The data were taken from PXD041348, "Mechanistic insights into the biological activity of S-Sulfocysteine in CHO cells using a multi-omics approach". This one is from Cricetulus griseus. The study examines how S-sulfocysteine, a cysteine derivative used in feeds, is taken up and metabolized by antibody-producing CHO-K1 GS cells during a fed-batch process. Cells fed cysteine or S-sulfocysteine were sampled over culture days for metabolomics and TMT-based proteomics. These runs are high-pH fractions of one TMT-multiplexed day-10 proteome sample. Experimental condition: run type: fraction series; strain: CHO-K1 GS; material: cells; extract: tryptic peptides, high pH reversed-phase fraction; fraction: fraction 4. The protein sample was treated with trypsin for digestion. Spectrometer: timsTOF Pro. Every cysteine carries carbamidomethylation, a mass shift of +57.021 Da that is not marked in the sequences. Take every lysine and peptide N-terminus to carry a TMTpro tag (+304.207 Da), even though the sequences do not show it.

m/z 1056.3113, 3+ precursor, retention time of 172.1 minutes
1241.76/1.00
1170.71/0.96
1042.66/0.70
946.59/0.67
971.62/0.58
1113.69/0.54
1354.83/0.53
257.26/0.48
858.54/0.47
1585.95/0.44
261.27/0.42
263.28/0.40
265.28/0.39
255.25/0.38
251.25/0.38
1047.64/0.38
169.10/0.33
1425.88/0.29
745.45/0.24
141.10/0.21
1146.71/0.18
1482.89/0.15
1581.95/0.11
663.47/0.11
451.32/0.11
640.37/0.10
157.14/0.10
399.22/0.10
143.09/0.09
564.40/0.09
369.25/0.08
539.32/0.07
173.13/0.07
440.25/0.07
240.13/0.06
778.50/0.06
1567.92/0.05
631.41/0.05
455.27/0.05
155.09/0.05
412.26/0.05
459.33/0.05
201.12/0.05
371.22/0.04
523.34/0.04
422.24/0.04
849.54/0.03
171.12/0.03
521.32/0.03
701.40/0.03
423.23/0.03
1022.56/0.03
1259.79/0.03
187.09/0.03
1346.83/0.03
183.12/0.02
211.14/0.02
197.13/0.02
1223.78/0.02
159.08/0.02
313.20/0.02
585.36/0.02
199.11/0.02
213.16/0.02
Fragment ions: y1 (451.32) | y2 (564.40) | y3 (663.47) | y4 (778.50) | y5 (849.54) | y6 (946.59) | y7 (1047.64) | y8 (1146.71) | y9 (1259.79) | y10 (1346.83) | y13 (1585.95) | b4 (631.41) | b5 (745.45) | b6 (858.54) | b7 (971.62) | b8 (1042.66) | b9 (1113.69) | b10 (1170.71) | b11 (1241.76) | b12 (1354.83) | b13 (1425.88) | b14 (1482.89) | b15 (1581.95) | y13-H2O (1567.92) | int(AS) (159.08) | int(VP) (197.13) | int(SL) (201.12) | int(LV) (213.16) | int(PAA) (240.13) | int(LLAA) (369.25) | int(NLLA) (412.26) | int(PAASL) (440.25) | int(PAASLV) (539.32)
Proposed sequence: VGGINLLAAGAIAGVPAASLVTPADVIK
Confidence: high
Calculated mass: 3165.8986 Da
Explained intensity: 67%